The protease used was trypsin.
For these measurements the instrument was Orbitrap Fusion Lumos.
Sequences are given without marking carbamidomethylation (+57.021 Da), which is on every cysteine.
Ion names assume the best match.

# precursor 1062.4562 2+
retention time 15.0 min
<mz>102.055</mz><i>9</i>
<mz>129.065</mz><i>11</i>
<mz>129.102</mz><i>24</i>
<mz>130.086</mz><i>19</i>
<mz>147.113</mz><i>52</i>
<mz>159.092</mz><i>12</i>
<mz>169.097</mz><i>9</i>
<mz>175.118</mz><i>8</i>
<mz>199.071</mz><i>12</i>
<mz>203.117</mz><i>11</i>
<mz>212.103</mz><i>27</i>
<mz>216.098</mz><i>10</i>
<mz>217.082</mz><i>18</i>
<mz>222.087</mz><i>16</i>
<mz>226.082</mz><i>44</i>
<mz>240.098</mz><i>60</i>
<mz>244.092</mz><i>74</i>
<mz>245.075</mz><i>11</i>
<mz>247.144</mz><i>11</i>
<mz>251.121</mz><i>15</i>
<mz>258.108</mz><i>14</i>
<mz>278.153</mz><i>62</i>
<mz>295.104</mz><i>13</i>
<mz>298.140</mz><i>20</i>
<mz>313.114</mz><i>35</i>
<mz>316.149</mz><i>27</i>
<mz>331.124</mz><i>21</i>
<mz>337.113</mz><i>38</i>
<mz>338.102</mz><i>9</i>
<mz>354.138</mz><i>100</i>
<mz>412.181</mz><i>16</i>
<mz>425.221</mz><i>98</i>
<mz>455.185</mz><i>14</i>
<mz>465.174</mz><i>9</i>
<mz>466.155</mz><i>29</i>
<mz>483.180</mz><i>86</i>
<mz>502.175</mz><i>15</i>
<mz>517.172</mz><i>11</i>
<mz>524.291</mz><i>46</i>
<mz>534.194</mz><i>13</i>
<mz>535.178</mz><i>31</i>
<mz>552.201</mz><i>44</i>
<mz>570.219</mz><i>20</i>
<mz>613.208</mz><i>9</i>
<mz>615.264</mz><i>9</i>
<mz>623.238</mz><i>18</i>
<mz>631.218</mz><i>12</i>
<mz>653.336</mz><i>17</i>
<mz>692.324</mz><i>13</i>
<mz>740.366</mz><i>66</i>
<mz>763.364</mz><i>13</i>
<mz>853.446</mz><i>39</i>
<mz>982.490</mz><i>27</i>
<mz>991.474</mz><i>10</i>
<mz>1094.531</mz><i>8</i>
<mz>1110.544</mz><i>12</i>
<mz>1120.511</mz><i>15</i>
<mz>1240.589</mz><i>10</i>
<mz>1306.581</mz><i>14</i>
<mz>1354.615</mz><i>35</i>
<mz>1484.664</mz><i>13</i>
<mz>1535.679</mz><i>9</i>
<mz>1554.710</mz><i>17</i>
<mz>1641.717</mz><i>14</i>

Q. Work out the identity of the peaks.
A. 147.113 is y1+, 278.153 is y2+, 425.221 is y3+, 524.291 is y4+, 653.336 is y5+, 740.366 is y6+, 853.446 is y7+, 982.490 is y8+, 1110.544 is y9+, 1354.615 is y11+, 1554.710 is y13+, 1641.717 is y14+, 240.098 is b2+, 354.138 is b3+, 483.180 is b4+, 570.219 is b5+, 129.102 is y1-H2O+, 130.086 is y1-NH3+, 222.087 is b2-H2O+, 337.113 is b3-NH3+, 465.174 is b4-H2O+, 466.155 is b4-NH3+, 552.201 is b5-H2O+, 623.238 is b6-H2O+, 212.103 is a2+, 455.185 is a4+, 199.071 is int(ES-H2O), 216.098 is int(NE-CO), 217.082 is int(ES), 226.082 is int(NE-H2O), 244.092 is int(NE), 245.075 is int(ED), 247.144 is int(VF), 258.108 is int(EQ), 298.140 is int(SEV-H2O), 313.114 is int(NES-H2O), 316.149 is int(SEV), 331.124 is int(NES), 502.175 is int(EDEQ), 102.055 is Imm-E

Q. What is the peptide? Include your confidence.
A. [-17.0265]-QQNESAEDEQELSEVFMK (prob. 0.99)

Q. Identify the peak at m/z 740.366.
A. m/z 740.366 is due to y6+, that is, the last 6 residues (SEVFMK), charge 1+.

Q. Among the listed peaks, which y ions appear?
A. y1, y2, y3, y4, y5, y6, y7, y8, y9, y11, y13 and y14.

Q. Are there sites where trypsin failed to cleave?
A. Count: 0.